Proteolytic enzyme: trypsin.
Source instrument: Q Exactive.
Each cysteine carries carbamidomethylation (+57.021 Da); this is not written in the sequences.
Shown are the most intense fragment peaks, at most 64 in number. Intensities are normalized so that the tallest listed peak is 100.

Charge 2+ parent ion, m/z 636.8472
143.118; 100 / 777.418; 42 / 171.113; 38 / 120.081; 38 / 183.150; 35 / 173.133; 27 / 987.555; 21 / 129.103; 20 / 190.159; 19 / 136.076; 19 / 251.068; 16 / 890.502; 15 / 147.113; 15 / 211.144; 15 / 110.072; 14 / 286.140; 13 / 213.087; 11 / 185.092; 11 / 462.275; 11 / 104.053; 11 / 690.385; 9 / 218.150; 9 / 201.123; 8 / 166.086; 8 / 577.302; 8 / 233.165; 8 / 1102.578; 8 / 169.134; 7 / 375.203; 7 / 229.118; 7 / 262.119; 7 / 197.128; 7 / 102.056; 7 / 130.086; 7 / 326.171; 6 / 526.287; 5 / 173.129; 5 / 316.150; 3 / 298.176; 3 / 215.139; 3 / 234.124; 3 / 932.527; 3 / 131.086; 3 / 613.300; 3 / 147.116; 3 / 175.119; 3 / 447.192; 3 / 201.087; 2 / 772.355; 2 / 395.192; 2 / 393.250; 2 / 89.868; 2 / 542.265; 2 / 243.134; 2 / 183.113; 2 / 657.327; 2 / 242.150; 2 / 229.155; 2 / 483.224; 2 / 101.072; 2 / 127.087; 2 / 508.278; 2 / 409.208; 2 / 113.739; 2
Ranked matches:
1. GIDPLSLDMLAK | 99%
Calculated mass: 1271.6795 Da | Error: +0.3 ppm | Precursor neutral mass: 1271.680 Da
Fragment ions: {"y1": 147.113, "y2": 218.150, "y4": 462.275, "y5": 577.302, "y6": 690.385, "y7": 777.418, "y8": 890.502, "y9": 987.555, "y10": 1102.578, "b2": 171.113, "b3": 286.140, "y1-H2O": 129.103, "y1-NH3": 130.086, "y2-NH3": 201.123, "a2": 143.118, "internal PL-CO": 183.150, "internal DP-CO": 185.092, "internal PL": 211.144, "internal DP": 213.087, "internal ID": 229.118, "internal PLS": 298.176, "internal SLD": 316.150, "internal IDP": 326.171, "internal SLDM": 447.192, "internal PLSLD": 526.287, "internal PLSLDM": 657.327, "M immonium": 104.053}